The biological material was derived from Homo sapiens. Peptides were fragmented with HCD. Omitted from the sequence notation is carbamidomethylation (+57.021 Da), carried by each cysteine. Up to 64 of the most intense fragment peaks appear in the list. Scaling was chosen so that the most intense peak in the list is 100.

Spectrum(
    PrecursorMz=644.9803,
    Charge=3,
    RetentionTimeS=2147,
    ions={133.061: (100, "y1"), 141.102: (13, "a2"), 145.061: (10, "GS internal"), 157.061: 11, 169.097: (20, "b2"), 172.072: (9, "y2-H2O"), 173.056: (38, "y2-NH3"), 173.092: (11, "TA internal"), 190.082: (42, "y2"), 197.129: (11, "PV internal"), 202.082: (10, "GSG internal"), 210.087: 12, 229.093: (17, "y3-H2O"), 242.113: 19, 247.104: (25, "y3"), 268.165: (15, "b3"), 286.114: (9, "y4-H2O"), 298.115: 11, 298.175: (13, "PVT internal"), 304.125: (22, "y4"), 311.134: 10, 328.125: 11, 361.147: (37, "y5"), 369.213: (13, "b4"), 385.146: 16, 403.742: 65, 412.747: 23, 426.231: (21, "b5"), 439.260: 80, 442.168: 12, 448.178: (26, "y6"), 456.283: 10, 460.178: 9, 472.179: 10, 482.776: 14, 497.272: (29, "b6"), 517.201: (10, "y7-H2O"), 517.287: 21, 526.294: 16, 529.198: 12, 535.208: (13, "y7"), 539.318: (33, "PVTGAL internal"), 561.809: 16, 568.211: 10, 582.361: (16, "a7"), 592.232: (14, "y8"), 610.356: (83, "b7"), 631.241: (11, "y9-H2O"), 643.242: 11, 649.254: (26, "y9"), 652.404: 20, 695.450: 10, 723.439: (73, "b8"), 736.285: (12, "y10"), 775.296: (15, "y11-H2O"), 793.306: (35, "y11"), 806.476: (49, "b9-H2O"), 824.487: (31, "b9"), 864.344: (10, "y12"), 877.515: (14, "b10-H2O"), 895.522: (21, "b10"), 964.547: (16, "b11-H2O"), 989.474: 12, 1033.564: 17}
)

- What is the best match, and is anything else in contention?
  APVTGALITASSAGSGGSSGGGGN
Confidence: 99%